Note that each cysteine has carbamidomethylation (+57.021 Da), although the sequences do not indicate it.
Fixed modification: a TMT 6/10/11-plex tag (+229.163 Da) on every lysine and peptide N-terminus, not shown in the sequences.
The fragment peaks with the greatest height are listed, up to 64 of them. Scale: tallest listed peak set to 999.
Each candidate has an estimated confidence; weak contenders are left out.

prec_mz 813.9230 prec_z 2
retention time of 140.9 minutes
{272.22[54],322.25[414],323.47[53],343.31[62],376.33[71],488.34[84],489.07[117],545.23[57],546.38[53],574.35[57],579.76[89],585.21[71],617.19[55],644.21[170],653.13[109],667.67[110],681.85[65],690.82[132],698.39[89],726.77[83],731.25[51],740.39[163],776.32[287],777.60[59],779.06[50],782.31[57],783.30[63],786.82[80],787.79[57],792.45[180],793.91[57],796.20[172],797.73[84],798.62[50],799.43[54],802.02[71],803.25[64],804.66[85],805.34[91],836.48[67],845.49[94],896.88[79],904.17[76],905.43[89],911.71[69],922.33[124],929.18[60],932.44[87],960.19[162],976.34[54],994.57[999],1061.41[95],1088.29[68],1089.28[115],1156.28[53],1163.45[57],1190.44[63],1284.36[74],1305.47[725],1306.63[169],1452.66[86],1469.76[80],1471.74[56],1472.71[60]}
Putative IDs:
1. IQNIFSEEDFR, probability 99%
Modified residues: only the fixed ones; Formula: C70[13C]4H112N17[15N]O23; Calculated monoisotopic mass: 1625.8252 Da; Error: +3.8 ppm; Explained intensity: 31%; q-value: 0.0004; Protein: 2-oxoglutarate and iron-dependent oxygenase domain-containing protein 3 (OGFOD3, Q6PK18); Position in protein: 169-179; Precursor neutral mass: 1625.831 Da
Fragment ions: y2 322.25, b1 343.31, b3 585.21, b4 698.39, y6 782.31, prec-H2O²⁺ 804.66, b5 845.49, y7 929.18, b6 932.44, b7 1061.41, y9 1156.28, b8 1190.44, y10 1284.36, b9 1305.47, b9+i 1306.63, b10 1452.66

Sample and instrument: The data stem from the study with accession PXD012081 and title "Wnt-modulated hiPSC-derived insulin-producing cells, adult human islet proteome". Source species: Homo sapiens. Sample details: run type: fraction series; material: hiPSC-derived pancreatic endocrine cells and adult pancreatic islets (mixed in TMT pool); extract: basic pH reversed-phase peptide fraction. Digestion was done with trypsin. Run on Orbitrap Fusion, fragmented with CID. Fragments were measured at unit resolution, so match them within 0.5 m/z.